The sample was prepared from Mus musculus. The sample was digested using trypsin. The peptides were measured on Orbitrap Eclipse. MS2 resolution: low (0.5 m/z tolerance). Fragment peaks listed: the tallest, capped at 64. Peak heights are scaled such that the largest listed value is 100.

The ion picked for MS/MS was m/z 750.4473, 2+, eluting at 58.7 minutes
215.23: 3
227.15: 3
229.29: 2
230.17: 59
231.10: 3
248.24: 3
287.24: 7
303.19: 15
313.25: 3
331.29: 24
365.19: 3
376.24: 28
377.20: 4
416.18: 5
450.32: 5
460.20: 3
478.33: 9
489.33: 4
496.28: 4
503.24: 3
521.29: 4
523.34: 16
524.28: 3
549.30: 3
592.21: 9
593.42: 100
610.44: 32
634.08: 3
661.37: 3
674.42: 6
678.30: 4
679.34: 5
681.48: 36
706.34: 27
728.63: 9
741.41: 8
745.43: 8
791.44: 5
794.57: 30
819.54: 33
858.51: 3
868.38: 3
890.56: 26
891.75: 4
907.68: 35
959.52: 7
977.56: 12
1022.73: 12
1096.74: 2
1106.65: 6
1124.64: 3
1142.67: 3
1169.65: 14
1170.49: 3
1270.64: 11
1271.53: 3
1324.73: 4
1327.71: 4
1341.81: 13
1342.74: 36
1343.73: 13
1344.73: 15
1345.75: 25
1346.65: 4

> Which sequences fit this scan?
[TMT6plex]-TFDILASFK[TMT6plex] (0.99)

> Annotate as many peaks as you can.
{"376.24": "y1", "523.34": "y2", "610.44": "y3", "681.48": "y4", "794.57": "y5", "907.68": "y6", "1022.73": "y7", "1169.65": "y8", "331.29": "b1", "478.33": "b2", "593.42": "b3", "706.34": "b4", "819.54": "b5", "890.56": "b6", "977.56": "b7", "1124.64": "b8", "959.52": "b7-18", "1106.65": "b8-18", "303.19": "a1", "450.32": "a2", "1096.74": "a8", "741.41": "precursor-18^2", "377.20": "y1+i", "524.28": "y2+i", "891.75": "b6+i", "1170.49": "y8+i"}

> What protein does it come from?
SPI3C (Serpinb6c, Q8VHQ0), residues 101 to 109 (not unique: other genes encoding it, 1).

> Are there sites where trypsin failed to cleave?
Missed cleavages: none.

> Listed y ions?
y1, y2, y3, y4, y5, y6, y7 and y8.